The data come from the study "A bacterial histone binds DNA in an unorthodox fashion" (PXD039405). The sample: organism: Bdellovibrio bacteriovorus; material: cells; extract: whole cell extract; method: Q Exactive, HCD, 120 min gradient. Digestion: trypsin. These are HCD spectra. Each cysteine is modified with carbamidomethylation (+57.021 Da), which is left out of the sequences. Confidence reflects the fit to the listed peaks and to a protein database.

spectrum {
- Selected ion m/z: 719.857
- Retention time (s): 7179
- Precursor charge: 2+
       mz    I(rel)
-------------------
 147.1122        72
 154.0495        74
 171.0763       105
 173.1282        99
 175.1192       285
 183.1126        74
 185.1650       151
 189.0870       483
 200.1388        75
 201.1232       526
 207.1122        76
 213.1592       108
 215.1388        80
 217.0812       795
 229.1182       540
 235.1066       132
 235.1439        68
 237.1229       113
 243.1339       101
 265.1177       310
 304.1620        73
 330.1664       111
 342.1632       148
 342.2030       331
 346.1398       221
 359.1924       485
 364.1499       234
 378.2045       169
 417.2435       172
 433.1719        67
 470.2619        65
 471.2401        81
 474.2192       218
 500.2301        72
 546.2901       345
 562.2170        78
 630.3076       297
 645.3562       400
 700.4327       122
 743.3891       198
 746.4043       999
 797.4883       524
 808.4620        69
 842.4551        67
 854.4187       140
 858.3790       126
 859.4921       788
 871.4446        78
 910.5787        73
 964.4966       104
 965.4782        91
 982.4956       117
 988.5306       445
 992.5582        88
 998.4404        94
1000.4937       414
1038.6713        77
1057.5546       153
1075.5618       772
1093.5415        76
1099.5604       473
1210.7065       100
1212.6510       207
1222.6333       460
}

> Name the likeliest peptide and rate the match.
SEFSELTVELER
Conf.: 0.99
Other candidates: -

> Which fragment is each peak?
TV-28 internal: 173.1282
y1: 175.1192
TV-18 internal: 183.1126
a2: 189.0870
TV internal: 201.1232
FS-28 internal: 207.1122
LT internal: 215.1388
b2: 217.0812
VE internal: 229.1182
FS internal: 235.1066
EL internal: 243.1339
y2: 304.1620
SEL internal: 330.1664
VEL internal: 342.2030
b3-18: 346.1398
b3: 364.1499
y3: 417.2435
b4-18: 433.1719
y4: 546.2901
b5-18: 562.2170
y5: 645.3562
y6: 746.4043
y7-17: 842.4551
y7: 859.4921
y8: 988.5306
y9-18: 1057.5546
y9: 1075.5618
y10: 1222.6333
Likely co-fragmented peptide: M[Oxidation]THISTGGGASLEYLQGDKLPGLEILR [z=4] - y6 700.4327, y7 797.4883, b9 858.3790, y9 1038.6713